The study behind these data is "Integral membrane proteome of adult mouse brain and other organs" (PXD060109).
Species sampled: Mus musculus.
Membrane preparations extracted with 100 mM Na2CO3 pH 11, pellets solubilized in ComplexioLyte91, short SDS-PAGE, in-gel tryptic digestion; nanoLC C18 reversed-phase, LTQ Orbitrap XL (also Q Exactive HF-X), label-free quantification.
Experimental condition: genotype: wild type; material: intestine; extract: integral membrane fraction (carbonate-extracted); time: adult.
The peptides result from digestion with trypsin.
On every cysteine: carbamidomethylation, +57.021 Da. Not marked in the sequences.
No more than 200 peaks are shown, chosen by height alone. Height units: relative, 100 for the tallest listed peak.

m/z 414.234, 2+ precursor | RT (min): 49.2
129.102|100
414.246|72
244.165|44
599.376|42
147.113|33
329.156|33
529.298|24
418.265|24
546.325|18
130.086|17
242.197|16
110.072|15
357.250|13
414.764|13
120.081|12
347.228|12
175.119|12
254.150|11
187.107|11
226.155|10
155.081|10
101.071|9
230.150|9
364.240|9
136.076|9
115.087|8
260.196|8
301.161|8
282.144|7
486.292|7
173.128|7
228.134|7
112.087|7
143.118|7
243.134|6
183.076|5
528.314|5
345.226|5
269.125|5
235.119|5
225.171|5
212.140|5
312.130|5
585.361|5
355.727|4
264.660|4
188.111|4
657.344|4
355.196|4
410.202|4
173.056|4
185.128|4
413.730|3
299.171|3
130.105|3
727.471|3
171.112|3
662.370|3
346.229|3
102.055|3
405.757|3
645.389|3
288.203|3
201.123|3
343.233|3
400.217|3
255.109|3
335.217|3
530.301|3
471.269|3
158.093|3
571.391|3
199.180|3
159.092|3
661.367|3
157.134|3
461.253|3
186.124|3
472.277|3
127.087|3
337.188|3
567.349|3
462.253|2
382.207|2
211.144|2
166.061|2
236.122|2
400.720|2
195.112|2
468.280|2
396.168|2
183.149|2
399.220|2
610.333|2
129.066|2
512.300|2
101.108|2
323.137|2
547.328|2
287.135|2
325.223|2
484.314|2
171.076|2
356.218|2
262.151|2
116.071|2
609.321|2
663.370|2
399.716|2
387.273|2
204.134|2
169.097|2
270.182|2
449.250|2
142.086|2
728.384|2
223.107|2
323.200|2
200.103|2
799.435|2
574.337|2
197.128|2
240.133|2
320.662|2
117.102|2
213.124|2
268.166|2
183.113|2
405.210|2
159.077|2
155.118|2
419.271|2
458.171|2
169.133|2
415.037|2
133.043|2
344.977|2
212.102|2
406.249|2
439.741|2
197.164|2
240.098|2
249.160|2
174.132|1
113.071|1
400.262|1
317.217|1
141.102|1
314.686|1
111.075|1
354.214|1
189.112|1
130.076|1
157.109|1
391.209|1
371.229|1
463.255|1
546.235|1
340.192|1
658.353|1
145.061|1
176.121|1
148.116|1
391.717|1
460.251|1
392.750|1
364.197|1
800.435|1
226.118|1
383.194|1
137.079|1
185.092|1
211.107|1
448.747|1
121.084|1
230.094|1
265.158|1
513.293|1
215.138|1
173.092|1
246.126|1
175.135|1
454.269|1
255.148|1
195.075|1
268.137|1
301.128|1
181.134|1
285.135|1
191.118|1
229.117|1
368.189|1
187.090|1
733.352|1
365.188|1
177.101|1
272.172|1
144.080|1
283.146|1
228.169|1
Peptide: (pyro)-QAVQASIK
Est. probability: 99%
Other candidates: none found
PTMs: cyclisation to pyroglutamate on the N-terminus; Chemical formula: C36H62N10O12; Calculated monoisotopic mass: 826.4549 Da; Protein: N-acetylgalactosaminyltransferase 7 (Galnt7, Q80VA0); Species: Mus musculus; Order not fixed by the main ion series: Q1-A2
Assignments: 147.113: y1, 260.196: y2, 347.228: y3, 418.265: y4, 546.325: y5, 645.389: y6, 323.200: y6²⁺, 183.076: b2, 282.144: b3, 410.202: b4, 129.102: y1-H2O, 130.086: y1-NH3, 201.123: y4-NH3²⁺, 528.314: y5-H2O, 529.298: y5-NH3, 264.660: y5-H2O²⁺, 314.686: y6-NH3²⁺, 155.081: a2, 254.150: a3, 382.207: a4, 269.125: internal-QAS-H2O, 287.135: internal-QAS, 299.171: internal-AVQ, 400.217: internal-QASI, 101.071: imm. Q, 101.108: imm. K, 130.105: y1-H2O 13C, 148.116: y1 13C, 283.146: b3 13C, 419.271: y4 13C, 530.301: y5-NH3 13C, 547.328: y5 13C
Apparently also in the isolation window: TKLELPK, 2+, precursor 414.76. Ions: 230.150: b2, 244.165: y2, 343.233: b3, 357.250: y3, 472.277: b4, 486.292: y4, 585.361: b5, 599.376: y5, 727.471: y6